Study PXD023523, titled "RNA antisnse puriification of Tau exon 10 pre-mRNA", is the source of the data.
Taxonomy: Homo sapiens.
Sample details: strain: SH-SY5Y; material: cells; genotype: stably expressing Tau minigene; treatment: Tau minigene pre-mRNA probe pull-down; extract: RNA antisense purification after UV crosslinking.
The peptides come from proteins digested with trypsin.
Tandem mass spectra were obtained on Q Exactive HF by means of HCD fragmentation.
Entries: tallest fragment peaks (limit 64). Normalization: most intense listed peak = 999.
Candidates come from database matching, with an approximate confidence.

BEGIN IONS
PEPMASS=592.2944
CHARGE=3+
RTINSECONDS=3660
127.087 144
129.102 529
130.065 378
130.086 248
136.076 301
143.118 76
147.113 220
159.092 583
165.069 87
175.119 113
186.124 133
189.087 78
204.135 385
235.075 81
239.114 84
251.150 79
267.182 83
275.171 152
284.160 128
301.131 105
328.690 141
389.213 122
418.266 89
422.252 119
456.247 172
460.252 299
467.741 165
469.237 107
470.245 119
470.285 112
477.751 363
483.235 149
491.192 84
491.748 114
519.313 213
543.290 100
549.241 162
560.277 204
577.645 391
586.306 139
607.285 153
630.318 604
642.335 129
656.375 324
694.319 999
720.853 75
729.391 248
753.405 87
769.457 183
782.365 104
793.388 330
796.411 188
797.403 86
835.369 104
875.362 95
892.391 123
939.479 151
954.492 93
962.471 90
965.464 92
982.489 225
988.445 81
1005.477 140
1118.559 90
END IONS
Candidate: LK[Carbamyl]HYGPGWVSM[Oxidation]ANAGK (85%); or something unlisted (15%)
PTMs: carbamylation on K2 and oxidation on M11 | Monoisotopic mass: 1773.8621 Da | Error: -0.4 ppm | Intensity explained: 56% | Protein match: Peptidyl-prolyl cis-trans isomerase B (PPIB, P23284) | Residues: 130-145 | Protein's organism: Homo sapiens | Neutral mass: 1773.861 Da
Matched peaks:
m/z 129.102: y1-H2O
m/z 130.086: y1-NH3
m/z 136.076: Imm-Y
m/z 147.113: y1
m/z 159.092: Imm-W
m/z 186.124: y2-H2O
m/z 204.135: y2
m/z 235.075: internal-SM[Oxidation]
m/z 267.182: b2-H2O
m/z 275.171: y3
m/z 301.131: internal-HY
m/z 389.213: y4
m/z 422.252: b3
m/z 460.252: y5
m/z 483.235: b8-NH3++
m/z 491.748: b8++
m/z 543.290: y6-CH4SO
m/z 607.285: y6
m/z 630.318: y7-CH4SO
m/z 642.335: b5
m/z 694.319: y7
m/z 729.391: y8-CH4SO
m/z 793.388: y8
m/z 796.411: b7
m/z 954.492: a8
m/z 965.464: b8-NH3
m/z 982.489: b8